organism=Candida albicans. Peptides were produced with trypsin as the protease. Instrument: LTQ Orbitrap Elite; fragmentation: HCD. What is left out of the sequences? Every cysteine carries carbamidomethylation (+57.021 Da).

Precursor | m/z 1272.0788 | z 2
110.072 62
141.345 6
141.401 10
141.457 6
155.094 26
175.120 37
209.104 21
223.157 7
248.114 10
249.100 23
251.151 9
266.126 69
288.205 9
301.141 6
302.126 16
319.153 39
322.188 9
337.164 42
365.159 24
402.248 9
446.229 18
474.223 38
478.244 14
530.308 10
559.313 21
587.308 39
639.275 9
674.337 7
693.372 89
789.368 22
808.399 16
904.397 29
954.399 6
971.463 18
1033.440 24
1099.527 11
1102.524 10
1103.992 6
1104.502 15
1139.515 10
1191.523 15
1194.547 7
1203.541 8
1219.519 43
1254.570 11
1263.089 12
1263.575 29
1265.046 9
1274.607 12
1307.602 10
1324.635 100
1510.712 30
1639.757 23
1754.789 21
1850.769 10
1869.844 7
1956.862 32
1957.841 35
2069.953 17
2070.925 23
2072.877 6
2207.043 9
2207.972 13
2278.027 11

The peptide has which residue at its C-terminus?
Residue: arginine (R).

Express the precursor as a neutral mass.
With 1.00728 as the proton mass, (m/z − 1.00728) × 2 = 2542.143 Da.

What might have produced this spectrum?
HQAHLSDDEWPQQYDYQNIR, 0.99

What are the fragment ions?
175.120 [y1] | 288.205 [y2] | 402.248 [y3] | 530.308 [y4] | 693.372 [y5] | 808.399 [y6] | 971.463 [y7] | 1099.527 [y8] | 1324.635 [y10] | 1510.712 [y11] | 1639.757 [y12] | 1754.789 [y13] | 1956.862 [y15] | 1103.992 [y17++] | 2278.027 [y18] | 1139.515 [y18++] | 1203.541 [y19++] | 266.126 [b2] | 337.164 [b3] | 474.223 [b4] | 587.308 [b5] | 674.337 [b6] | 789.368 [b7] | 904.397 [b8] | 1033.440 [b9] | 1219.519 [b10] | 1850.769 [b15] | 1307.602 [y10-NH3] | 1194.547 [y19-H2O++] | 248.114 [b2-H2O] | 249.100 [b2-NH3] | 319.153 [b3-H2O] | 446.229 [a4] | 559.313 [a5] | 1191.523 [a10] | 1263.575 [precursor-NH3++] | 209.104 [AH internal] | 223.157 [HL-CO internal] | 251.151 [HL internal] | 322.188 [AHL internal] | 110.072 [imm H] | 1104.502 [y17++ isotope]

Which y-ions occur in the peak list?
y1, y2, y3, y4, y5, y6, y7, y8, y10, y11, y12, y13, y15, y17, y18 and y19.

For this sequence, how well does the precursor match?
+6.6 ppm, based on a calculated m/z of 1272.0704.

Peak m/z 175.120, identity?
m/z 175.120 is labelled y1, which refers to the last residue (R), charge 1+.